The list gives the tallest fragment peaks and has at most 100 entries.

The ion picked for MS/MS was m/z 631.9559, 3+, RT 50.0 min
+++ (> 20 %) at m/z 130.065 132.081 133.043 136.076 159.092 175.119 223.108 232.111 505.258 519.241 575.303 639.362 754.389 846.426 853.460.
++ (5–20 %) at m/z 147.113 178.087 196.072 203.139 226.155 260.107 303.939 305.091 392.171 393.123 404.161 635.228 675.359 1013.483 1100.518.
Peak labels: {"y1": 175.119, "y3": 392.171, "y4": 505.258, "y6": 675.359, "y8": 846.426, "b2": 305.091, "b3": 404.161, "b5": 635.228, "immonium C(cam)": 133.043, "immonium W": 159.092}
Assignment: [+57.0215]-SC[+57.0215]VC[+57.0215]AVGWAGNGLLC[+57.0215]GR
Confidence: 0.85
Precursor error: +0.8 ppm
Matched intensity: 34%
Backbone bonds with an ion: 8 of 16
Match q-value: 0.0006
Protein match: Cartilage oligomeric matrix protein (COMP, F6U3D3)
Residues: 256-272
Precursor neutral mass: 1892.846 Da
Order taken from the database: S1-C2, C4-A5, V6-A9, G10-N11, G12-L13, C15-G16

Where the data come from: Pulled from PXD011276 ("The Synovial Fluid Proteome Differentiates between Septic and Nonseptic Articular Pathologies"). Species sampled: Equus caballus. The sample: material: synovial fluid; health: osteochondrosis; extract: ProteoMiner low-abundance protein enrichment, on-bead tryptic digest. Cleaved with trypsin. The peptides were measured on Q Exactive.